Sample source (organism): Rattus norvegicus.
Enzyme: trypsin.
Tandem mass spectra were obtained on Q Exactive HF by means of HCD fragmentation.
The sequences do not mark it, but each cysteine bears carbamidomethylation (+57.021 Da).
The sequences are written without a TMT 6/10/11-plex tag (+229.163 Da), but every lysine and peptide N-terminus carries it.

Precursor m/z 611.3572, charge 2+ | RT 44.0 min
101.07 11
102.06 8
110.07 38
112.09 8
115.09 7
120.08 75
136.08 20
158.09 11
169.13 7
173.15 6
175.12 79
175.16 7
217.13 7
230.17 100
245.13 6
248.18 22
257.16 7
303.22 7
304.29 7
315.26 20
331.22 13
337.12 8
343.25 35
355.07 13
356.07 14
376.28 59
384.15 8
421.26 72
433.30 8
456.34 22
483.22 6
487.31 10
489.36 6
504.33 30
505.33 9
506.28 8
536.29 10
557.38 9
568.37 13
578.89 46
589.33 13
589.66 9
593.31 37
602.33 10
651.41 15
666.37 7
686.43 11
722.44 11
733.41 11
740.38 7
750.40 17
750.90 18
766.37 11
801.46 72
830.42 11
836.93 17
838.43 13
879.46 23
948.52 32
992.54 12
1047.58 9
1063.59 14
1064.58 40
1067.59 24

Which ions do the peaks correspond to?
- y1, 175.12
- y3, 421.26
- y4, 536.29
- y6, 766.37
- y7, 879.46
- b1, 343.25
- b2, 456.34
- b3, 557.38
- b4, 686.43
- b5, 801.46
- b6, 948.52
- b7, 1047.58
- y1-NH3, 158.09
- y2-NH3, 257.16
- a1, 315.26
- E immonium, 102.06
- R-NH3 immonium, 112.09
- F immonium, 120.08
- whole tag, 230.17

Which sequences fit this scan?
- LITEDFVR (confidence 99%)

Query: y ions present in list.
y1, y3, y4, y6 and y7.

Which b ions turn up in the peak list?
b1, b2, b3, b4, b5, b6 and b7.